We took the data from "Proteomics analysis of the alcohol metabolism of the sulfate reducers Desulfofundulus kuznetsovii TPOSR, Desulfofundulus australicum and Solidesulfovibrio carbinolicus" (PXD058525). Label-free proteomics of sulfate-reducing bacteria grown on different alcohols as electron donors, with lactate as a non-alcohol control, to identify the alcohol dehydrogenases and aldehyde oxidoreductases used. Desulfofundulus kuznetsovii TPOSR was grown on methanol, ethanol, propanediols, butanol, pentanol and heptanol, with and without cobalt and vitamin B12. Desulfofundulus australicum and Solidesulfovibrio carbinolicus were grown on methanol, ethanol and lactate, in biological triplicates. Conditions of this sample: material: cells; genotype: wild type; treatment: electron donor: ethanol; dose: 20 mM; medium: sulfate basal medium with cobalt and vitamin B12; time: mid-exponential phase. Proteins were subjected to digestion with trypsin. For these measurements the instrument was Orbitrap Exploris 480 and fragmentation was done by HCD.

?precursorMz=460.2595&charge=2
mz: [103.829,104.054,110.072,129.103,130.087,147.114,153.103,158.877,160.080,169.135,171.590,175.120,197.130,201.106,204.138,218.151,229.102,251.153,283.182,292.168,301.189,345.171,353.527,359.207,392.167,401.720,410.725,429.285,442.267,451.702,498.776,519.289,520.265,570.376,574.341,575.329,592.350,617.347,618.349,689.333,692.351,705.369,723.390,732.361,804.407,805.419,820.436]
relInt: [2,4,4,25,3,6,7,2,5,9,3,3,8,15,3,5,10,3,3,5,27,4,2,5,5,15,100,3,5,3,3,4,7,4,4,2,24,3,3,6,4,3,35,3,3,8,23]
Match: VPMYKPGK
Certainty: 99%
Competing matches: nothing close
Mods: none | Cleavages seen: 7 of 7 | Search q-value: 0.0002 | Protein match: Glutamine synthetase (C3Y92_17390, A0A4P6HRP6) | Order not fixed by the main ion series: none
Annotation: 104.05 -> M immonium, 129.10 -> y1-H2O, 130.09 -> y1-NH3, 147.11 -> y1, 169.14 -> a2, 197.13 -> b2, 201.11 -> PM-CO internal, 204.14 -> y2, 229.10 -> PM internal, 292.17 -> YK internal, 301.19 -> y3, 392.17 -> PMY internal, 410.73 -> y7²⁺, 429.29 -> y4, 520.27 -> PMYK internal, 592.35 -> y5, 723.39 -> y6, 820.44 -> y7